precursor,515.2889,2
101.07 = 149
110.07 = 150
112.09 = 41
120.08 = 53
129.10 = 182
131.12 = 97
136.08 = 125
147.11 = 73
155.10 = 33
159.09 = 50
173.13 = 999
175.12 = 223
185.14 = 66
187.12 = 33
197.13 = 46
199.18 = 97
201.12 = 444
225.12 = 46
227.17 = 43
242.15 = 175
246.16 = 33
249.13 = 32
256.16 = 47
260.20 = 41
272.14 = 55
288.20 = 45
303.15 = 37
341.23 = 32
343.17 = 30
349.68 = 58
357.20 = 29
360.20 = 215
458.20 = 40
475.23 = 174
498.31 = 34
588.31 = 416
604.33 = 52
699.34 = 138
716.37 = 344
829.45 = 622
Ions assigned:
  175.12 y1
  246.16 y2
  360.20 y3
  475.23 y4
  588.31 y5
  716.37 y6
  829.45 y7
  201.12 b2
  458.20 y4-NH3
  699.34 y6-NH3
  349.68 y6-H2O++
  173.13 a2
  242.15 LQ internal
  101.07 immonium Q
  112.09 immonium R-NH3
Call: TVLQIDNAR 0.99
Elemental formula: C43H76N14O15; Calculated mass: 1028.5615 Da; Mass error: +1.7 ppm; Bonds covered: 7 of 8; Measured neutral mass: 1028.563 Da

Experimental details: The sample material stems from Gallus gallus. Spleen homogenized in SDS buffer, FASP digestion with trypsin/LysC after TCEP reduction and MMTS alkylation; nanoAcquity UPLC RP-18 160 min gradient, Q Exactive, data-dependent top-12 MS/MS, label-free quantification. Experimental condition: strain: specific-pathogen-free White Leghorn; material: spleen; time: 4 days post-infection. The protease used was trypsin. What were the spectra measured on? Q Exactive.